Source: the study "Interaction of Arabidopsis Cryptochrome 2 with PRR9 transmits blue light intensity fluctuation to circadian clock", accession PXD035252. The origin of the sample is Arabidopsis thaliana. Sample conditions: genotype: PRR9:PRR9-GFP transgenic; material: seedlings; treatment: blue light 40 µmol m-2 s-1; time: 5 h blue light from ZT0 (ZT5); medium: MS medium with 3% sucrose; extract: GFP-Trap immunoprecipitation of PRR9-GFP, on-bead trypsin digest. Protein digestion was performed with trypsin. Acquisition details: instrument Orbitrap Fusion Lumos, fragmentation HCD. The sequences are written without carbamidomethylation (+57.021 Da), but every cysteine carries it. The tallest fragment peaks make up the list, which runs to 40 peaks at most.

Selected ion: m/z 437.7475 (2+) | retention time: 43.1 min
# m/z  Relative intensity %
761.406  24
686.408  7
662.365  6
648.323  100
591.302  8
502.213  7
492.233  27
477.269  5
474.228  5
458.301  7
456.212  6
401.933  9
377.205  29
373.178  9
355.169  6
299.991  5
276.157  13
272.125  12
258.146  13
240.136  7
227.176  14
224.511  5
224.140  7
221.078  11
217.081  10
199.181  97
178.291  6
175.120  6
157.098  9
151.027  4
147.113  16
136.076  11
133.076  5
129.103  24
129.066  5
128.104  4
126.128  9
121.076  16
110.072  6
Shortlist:
#1 LLGVDTEK, firm
PTMs: none | Molecular formula: C38H67N9O14 | Share of listed intensity explained: 69% | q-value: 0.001 | From protein: KIN17-like protein (KIN17, Q9ZVU5) | Protein's organism: Arabidopsis thaliana | Neutral mass: 873.480 Da | Order not shown by the fragments: none
Interpreted peaks: y(1) at 147.113, y(2) at 276.157, y(3) at 377.205, y(4) at 492.233, y(5) at 591.302, y(6) at 648.323, y(7) at 761.406, b(2) at 227.176, y(1)-18 at 129.103, y(2)-18 at 258.146, a(2) at 199.181, int GV at 157.098, int DT at 217.081, int GVD at 272.125